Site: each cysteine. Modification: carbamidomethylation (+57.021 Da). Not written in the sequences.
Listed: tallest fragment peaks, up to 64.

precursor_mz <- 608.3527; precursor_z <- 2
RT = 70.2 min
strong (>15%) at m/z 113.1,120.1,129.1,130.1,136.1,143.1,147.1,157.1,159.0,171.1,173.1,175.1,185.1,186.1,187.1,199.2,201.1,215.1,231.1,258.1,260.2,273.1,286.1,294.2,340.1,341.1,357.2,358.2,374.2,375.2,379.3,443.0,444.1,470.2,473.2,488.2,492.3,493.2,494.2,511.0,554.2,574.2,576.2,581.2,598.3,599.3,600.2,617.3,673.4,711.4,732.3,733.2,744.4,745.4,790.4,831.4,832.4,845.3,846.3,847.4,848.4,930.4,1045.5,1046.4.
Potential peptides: {"GIDVSGISLNLK": "99%"}
Elemental formula: C53H94N14O18
Mass error: +3.1 ppm
Intensity explained: 39%
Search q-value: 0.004
From protein: Dihydrolipoyl dehydrogenase (A0A913XU62)
Residues: 112-123
Measured neutral mass: 1214.691 Da
Residues the ladder does not order: G1-I2, G6-I7, S8-L9
Matched peaks:
y1: 147.1
y2: 260.2
y3: 374.2
y5: 574.2
y7: 744.4
y8: 831.4
y9: 930.4
y10: 1045.5
b2: 171.1
b3: 286.1
y1-18: 129.1
y4-17: 470.2
b8-18: 711.4
a2: 143.1
a3: 258.1
precursor-18^2+: 599.3
y7 isotope: 745.4
y8 isotope: 832.4
y10 isotope: 1046.4

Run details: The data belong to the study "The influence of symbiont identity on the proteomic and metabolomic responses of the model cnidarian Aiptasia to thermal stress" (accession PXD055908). Sample species: Exaiptasia diaphana. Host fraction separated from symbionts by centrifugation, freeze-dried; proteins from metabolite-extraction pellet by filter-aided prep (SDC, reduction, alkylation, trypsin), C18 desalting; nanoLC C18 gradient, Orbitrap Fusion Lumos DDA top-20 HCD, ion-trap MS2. Recorded for this sample: material: host tissue fraction (symbionts removed). Cleavage enzyme: trypsin. MS/MS on Orbitrap Fusion Lumos, fragmentation by HCD. Fragments were measured at unit resolution, so match them within 0.5 m/z.